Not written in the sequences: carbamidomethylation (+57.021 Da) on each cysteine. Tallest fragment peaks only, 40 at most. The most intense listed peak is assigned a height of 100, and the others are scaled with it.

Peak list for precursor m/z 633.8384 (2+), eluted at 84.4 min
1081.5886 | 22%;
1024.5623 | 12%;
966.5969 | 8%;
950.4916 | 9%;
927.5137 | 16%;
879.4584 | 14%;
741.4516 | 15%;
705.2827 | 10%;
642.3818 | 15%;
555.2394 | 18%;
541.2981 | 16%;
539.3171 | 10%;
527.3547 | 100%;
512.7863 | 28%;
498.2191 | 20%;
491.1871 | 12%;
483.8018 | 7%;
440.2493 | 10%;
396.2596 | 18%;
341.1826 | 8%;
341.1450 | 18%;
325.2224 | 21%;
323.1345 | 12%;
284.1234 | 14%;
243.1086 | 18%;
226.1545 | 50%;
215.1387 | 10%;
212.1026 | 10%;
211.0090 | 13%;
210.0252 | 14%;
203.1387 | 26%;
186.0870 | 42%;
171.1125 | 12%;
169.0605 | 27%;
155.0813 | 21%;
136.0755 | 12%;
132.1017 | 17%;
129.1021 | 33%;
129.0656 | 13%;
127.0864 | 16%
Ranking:
1) GQGPGEVDPKVAL: 0.99
Modifications: none
Elemental formula: C55H91N15O19
Calculated mass: 1265.6616 Da
Intensity explained: 76%
Cleavages seen: 8 of 12
Protein match: NADH dehydrogenase [ubiquinone] 1 beta subcomplex subunit 7 (NDUFB7, P17568)
Residues: 125-137
Protein's organism: Homo sapiens
Labelled peaks: 127.0864 -> internal-GP-28 | 132.1017 -> y1 | 155.0813 -> internal-GP | 169.0605 -> b2-17 | 171.1125 -> internal-VA | 186.0870 -> b2 | 203.1387 -> y2 | 212.1026 -> internal-GPG | 226.1545 -> internal-PK | 243.1086 -> b3 | 284.1234 -> internal-PGE | 323.1345 -> b4-17 | 325.2224 -> internal-PKV | 341.1450 -> internal-GPGE | 341.1826 -> internal-DPK | 396.2596 -> internal-PKVA | 440.2493 -> internal-VDPK | 498.2191 -> internal-PGEVD | 512.7863 -> y10(2+) | 527.3547 -> y5 | 541.2981 -> y11(2+) | 642.3818 -> y6 | 741.4516 -> y7 | 927.5137 -> y9 | 1024.5623 -> y10 | 1081.5886 -> y11

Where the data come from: The study's record names Homo sapiens and Mus musculus. Proteolysis was carried out with trypsin. Mass spectrometer used: Q Exactive.